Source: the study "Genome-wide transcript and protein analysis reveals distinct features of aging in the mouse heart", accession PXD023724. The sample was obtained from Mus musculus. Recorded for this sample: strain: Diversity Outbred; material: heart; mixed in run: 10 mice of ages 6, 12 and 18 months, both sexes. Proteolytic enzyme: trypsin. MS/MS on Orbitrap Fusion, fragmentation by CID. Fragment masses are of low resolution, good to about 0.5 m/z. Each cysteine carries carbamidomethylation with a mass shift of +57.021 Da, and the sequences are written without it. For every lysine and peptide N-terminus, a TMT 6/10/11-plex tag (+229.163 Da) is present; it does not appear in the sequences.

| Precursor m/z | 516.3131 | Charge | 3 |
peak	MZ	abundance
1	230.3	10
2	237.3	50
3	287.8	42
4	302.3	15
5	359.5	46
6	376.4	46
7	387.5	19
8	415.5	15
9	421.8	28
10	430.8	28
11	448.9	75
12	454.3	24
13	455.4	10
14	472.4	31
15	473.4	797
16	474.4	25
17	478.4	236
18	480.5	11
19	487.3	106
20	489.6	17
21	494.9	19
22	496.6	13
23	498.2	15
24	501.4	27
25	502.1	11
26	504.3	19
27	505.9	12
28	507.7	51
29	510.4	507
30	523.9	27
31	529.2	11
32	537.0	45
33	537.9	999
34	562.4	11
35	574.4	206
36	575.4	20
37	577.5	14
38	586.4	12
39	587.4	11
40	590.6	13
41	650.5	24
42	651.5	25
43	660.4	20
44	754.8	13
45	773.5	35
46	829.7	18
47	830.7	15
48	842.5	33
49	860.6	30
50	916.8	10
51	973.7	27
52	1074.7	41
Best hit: DALMISLTPK
Match probability: 99%
Molecular formula: C64[13C]8H125N13[15N]2O19S; Theoretical neutral mass: 1545.9206 Da; Precursor error: -2.0 ppm; Share of listed intensity explained: 69%; Backbone bonds with an ion: 5 of 9; Neutral mass: 1545.917 Da
Ion assignments:
* 237.3 = y2++
* 287.8 = y3++
* 376.4 = y1+
* 421.8 = b6-H2O++
* 430.8 = b6++
* 473.4 = y2+
* 474.4 = y2+ 13C
* 478.4 = b7-H2O++
* 487.3 = b7++
* 537.9 = b8++
* 574.4 = y3+
* 575.4 = y3+ 13C
* 773.5 = b5+
* 842.5 = b6-H2O+
* 860.6 = b6+
* 973.7 = b7+
* 1074.7 = b8+